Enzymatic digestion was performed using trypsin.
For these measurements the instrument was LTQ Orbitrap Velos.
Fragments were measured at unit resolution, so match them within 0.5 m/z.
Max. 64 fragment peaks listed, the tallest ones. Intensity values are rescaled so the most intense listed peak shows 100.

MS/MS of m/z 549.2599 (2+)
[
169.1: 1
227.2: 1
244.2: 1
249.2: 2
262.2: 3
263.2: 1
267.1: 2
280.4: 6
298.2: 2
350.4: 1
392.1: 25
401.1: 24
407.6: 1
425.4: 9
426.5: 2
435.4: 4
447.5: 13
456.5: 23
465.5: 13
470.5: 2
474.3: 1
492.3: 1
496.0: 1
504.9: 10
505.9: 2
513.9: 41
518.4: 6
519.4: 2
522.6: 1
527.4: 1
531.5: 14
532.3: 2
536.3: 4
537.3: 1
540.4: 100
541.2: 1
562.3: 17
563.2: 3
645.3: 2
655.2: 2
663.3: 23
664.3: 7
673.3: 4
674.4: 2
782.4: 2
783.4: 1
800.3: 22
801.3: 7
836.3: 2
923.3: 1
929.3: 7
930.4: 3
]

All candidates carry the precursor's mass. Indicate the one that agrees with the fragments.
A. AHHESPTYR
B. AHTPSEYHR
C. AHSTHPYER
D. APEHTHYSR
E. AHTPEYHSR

APEHTHYSR (D). Series b and y, matched ions: 4 for A, 3 for B, 2 for C, 16 for D and 8 for E.

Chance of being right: 0.99
Matched peaks: 262.2 is y2 | 425.4 is y3 | 562.3 is y4 | 663.3 is y5 | 800.3 is y6 | 401.1 is y6^2 | 929.3 is y7 | 465.5 is y7^2 | 513.9 is y8^2 | 435.4 is b4 | 536.3 is b5 | 673.3 is b6 | 456.5 is y7-H2O^2 | 504.9 is y8-H2O^2 | 518.4 is b5-H2O | 540.4 is precursor-H2O^2 | 426.5 is y3 M+1 | 519.4 is b5-H2O M+1 | 537.3 is b5 M+1 | 563.2 is y4 M+1 | 664.3 is y5 M+1 | 674.4 is b6 M+1 | 801.3 is y6 M+1 | 930.4 is y7 M+1